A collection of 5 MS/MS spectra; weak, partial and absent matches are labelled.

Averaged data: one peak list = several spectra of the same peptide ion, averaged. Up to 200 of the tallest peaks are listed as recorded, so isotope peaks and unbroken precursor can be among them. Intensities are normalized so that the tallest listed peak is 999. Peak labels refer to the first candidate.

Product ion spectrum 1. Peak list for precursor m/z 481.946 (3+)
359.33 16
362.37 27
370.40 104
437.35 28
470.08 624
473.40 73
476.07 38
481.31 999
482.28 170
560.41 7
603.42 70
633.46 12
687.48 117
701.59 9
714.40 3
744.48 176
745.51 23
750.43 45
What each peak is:
* 362.37 = b_2
* 370.40 = y_7-18^2
* 470.08 = b_8^2
* 476.07 = prec-18^3
* 603.42 = y_5
* 687.48 = b_5
* 744.48 = b_6
* 745.51 = b_6 M+1
Rank 1: [iTRAQ4plex]-GC[Carbamidomethyl]LLVGPPGTGK[iTRAQ4plex]
P(correct): 0.90
Calculated mass: 1442.8159 Da

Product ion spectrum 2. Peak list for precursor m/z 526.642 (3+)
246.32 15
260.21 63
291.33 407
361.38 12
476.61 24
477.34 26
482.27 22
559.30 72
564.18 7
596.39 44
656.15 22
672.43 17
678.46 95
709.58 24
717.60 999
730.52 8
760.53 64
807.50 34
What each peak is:
* 260.21 = b_1
* 291.33 = y_1
* 559.30 = b_4
* 678.46 = y_3
Rank 1: [iTRAQ4plex]-DEGIDLLK[iTRAQ4plex]DK[iTRAQ4plex]
P(correct): 0.90
Calculated mass: 1576.9038 Da

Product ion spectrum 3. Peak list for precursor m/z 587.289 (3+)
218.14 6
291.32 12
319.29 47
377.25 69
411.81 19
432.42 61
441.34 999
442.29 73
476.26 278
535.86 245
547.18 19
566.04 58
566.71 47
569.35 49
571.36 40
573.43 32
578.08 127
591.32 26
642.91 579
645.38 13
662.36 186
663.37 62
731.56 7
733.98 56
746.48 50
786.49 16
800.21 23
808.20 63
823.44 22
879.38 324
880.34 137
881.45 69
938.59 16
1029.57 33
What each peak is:
* 319.29 = b_3^2
* 377.25 = y_3
* 441.34 = b_5^2
* 476.26 = y_4
* 573.43 = y_5-18
* 591.32 = y_5
* 642.91 = b_9^2
* 662.36 = y_6
* 733.98 = b_11-18^2
* 879.38 = y_8
* 880.34 = y_8 M+1
Rank 1: [iTRAQ4plex]-K[iTRAQ4plex]YGEDGC[Carbamidomethyl]ADVTTR
P(correct): 0.99
Calculated mass: 1758.8450 Da

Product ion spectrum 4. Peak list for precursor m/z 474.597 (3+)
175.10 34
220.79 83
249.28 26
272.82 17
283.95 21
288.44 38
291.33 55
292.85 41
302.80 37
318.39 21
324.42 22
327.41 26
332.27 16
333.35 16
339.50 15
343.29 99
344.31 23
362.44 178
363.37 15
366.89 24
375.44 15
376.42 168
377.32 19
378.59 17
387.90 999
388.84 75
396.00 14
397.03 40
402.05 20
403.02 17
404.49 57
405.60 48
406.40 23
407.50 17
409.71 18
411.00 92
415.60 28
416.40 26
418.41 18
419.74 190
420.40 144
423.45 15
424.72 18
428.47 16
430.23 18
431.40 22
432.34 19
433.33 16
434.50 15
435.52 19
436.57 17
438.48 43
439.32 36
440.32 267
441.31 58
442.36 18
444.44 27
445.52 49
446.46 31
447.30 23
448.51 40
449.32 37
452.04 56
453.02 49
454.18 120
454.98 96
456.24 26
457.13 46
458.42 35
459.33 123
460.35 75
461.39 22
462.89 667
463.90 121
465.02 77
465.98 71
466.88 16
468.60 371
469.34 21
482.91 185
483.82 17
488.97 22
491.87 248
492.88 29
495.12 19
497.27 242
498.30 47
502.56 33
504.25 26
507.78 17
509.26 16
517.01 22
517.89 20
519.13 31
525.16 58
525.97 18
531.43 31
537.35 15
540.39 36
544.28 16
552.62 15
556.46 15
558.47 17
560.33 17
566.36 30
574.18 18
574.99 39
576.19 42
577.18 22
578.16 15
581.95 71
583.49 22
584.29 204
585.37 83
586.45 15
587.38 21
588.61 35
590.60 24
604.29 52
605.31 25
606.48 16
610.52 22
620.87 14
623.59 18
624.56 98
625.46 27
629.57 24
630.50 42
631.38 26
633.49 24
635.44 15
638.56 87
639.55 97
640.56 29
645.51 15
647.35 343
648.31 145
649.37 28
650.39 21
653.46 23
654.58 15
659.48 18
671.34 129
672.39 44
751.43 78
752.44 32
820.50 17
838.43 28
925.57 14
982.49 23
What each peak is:
* 175.10 = y_1
* 220.79 = y_4^2
* 343.29 = y_3
* 376.42 = b_5^2
* 419.74 = b_6^2
* 440.32 = y_4
* 441.31 = y_4 M+1
* 454.18 = b_7-18^2
* 462.89 = b_7^2
* 468.60 = prec-18^3
* 482.91 = b_8-18^2
* 491.87 = b_8^2
* 497.27 = y_5
* 498.30 = y_5 M+1
* 584.29 = y_6
* 585.37 = y_6 M+1
* 587.38 = b_4-17
* 604.29 = b_4
* 605.31 = b_4 M+1
* 624.56 = b_11^2
* 671.34 = y_7
* 672.39 = y_7 M+1
* 751.43 = b_5
* 752.44 = b_5 M+1
* 838.43 = b_6
* 982.49 = b_8
Rank 1: [iTRAQ4plex]-RVGFFSSGPPAR
P(correct): 0.99
Calculated mass: 1420.7697 Da

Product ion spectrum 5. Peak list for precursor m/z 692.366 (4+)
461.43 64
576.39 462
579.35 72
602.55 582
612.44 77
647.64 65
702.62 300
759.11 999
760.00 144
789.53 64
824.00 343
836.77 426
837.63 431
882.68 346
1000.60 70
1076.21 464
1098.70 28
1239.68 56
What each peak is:
* 576.39 = b_10^2
* 602.55 = y_8^2 or b_5
* 702.62 = y_10^2
* 759.11 = y_11^2
* 836.77 = y_13^2
* 882.68 = b_16^2
* 1000.60 = y_16-18^2
* 1076.21 = b_18^2
Rank 1: [iTRAQ4plex]-STTPAFSEEGVLEAEADK[iTRAQ4plex]PDIK[iTRAQ4plex]
P(correct): 0.60
Alternative assignments: anything else (0.40)

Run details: The material is from Arabidopsis thaliana. The technique used to fragment the peptides was CID. Fragment masses are of low resolution, good to about 0.5 m/z.